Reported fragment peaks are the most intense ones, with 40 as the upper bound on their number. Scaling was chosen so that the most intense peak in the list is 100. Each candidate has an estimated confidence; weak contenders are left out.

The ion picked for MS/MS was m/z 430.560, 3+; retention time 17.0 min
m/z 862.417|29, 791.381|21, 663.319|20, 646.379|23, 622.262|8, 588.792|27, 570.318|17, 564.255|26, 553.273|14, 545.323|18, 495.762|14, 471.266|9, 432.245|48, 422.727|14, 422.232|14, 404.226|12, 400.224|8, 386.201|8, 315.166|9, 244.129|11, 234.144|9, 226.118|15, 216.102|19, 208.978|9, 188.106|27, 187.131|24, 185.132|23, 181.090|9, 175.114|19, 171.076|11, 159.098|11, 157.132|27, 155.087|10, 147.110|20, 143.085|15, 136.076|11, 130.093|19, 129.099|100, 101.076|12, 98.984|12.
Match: LADKAQVC[Carbamidomethyl]TQR
P(correct): 99%
Modifications: carbamidomethylation on C8 | Formula: C52H92N18O18S | Theoretical neutral mass: 1288.6558 Da | Bonds covered: 8 of 10 | Residues the ladder does not order: T9-R11
Annotation:
ion	m/z
y3	404.226
y4	564.255
y5	663.319
y6	791.381
y7	862.417
y8 2+	495.762
y9 2+	553.273
y10 2+	588.792
a2	157.132
int(ADK)	315.166
int(ADKA)	386.201

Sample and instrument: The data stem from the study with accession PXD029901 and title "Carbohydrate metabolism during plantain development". organism=Musa AAB Group. The sample: material: fruit pulp; extract: phenol extraction, ammonium acetate precipitation, tryptic digest. Cleavage enzyme: trypsin. The mass spectrometer was Q Exactive.